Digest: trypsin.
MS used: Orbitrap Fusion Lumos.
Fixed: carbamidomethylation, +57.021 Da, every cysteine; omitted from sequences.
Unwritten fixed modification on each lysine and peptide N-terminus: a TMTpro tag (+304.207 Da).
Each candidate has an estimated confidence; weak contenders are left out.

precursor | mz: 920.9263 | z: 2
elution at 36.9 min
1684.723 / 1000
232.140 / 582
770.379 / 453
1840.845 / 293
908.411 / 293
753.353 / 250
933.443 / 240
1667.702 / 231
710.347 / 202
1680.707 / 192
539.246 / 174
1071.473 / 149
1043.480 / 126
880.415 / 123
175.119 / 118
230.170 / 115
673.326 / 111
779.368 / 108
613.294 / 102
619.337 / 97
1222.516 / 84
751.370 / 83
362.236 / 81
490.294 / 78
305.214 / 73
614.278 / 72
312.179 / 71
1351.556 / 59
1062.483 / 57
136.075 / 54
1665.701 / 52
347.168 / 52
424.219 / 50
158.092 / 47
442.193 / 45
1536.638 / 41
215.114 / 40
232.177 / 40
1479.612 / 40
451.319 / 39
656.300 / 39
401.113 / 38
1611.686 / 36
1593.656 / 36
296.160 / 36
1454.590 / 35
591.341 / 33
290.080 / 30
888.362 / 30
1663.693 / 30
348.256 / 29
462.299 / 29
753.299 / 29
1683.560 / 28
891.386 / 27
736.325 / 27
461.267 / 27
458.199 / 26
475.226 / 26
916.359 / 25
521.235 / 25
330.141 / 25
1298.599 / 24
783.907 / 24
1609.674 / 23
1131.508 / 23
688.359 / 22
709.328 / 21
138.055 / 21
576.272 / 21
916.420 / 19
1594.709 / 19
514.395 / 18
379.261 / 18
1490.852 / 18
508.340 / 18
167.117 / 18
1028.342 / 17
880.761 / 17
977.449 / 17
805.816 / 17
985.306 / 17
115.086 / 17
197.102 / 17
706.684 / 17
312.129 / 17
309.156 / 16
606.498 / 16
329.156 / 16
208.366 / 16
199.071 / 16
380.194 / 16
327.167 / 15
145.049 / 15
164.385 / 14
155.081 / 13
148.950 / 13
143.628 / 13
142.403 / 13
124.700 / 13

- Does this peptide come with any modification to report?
  Modifications to report: none.

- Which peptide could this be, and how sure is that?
  * GQECEYPPTQDGR 99%

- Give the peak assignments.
  y(1) at 175.119 | y(2) at 232.140 | y(3) at 347.168 | y(4) at 475.226 | y(5) at 576.272 | y(6) at 673.326 | y(7) at 770.379 | y(8) at 933.443 | y(9) at 1062.483 | y(10) at 1222.516 | y(11) at 1351.556 | y(12) at 1479.612 | b(1) at 362.236 | b(2) at 490.294 | b(3) at 619.337 | b(4) at 779.368 | b(5) at 908.411 | b(6) at 1071.473 | y(1)-NH3 at 158.092 | y(2)-NH3 at 215.114 | y(3)-H2O at 329.156 | y(3)-NH3 at 330.141 | y(4)-NH3 at 458.199 | y(6)-NH3 at 656.300 | y(7)-NH3 at 753.353 | y(8)-NH3 at 916.420 | b(5)-NH3 at 891.386 | a(2) at 462.299 | a(3) at 591.341 | a(4) at 751.370 | a(5) at 880.415 | a(6) at 1043.480 | precursor at 1840.845 | int. EC at 290.080 | int. PPT at 296.160 | int. PTQ-H2O at 309.156 | int. PTQ at 327.167 | int. PPTQ at 424.219 | int. PTQD at 442.193 | int. PPTQD at 539.246 | immonium Y at 136.075 | tag ion at 305.214

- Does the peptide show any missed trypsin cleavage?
  Missed sites: 0.

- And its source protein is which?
  Methionine aminopeptidase 2 (Metap2, O08663), residues 132 to 144.

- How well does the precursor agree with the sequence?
  By calculation the m/z is 920.9264, which means an error of -0.1 ppm.

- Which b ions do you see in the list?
  b1, b2, b3, b4, b5 and b6.